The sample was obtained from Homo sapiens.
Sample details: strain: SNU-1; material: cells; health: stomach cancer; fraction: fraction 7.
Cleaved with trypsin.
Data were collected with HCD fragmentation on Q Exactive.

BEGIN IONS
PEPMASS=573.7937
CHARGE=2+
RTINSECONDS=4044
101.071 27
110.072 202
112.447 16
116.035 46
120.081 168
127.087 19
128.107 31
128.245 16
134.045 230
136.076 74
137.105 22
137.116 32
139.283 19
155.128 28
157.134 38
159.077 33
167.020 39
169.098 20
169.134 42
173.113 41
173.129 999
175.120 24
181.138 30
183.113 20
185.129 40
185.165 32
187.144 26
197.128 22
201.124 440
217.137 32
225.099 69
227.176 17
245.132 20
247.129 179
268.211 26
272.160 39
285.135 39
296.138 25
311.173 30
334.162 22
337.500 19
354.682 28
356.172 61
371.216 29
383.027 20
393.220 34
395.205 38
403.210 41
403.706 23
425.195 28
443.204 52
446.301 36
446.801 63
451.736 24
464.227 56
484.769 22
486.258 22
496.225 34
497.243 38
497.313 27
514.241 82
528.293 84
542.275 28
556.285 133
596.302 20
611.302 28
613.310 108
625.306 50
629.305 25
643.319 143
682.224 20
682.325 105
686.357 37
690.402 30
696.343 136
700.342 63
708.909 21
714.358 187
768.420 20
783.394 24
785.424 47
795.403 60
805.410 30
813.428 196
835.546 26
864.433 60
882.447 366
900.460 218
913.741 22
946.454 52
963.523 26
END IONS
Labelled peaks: immonium H at 110.07; y1-H2O at 116.04; immonium F at 120.08; y1 at 134.05; int(IA-CO) at 157.13; int(SA) at 159.08; a2 at 173.13; b2-H2O at 183.11; int(IA) at 185.13; b2 at 201.12; int(HS) at 225.10; y2 at 247.13; b3 at 272.16; int(FH) at 285.14; int(HSA) at 296.14; y3 at 334.16; int(AFH) at 356.17; int(HSAV) at 395.21; int(AFHS) at 443.20; y5-H2O at 486.26; a5 at 528.29; b5 at 556.29; b6-H2O at 625.31; b6 at 643.32; b7-H2O at 696.34; b7 at 714.36; b8 at 813.43; b9-H2O at 882.45; b9 at 900.46
Suggested sequence: SIAFHSAVSLD (prob. 99%)
Mass error: +1.0 ppm; Matched intensity: 67%; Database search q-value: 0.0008; From protein: Serine-threonine kinase receptor-associated protein (STRAP, Q9Y3F4); Residues: 205-215; Species: Homo sapiens; Observed mass: 1145.573 Da; Termini: one end was not made by the enzyme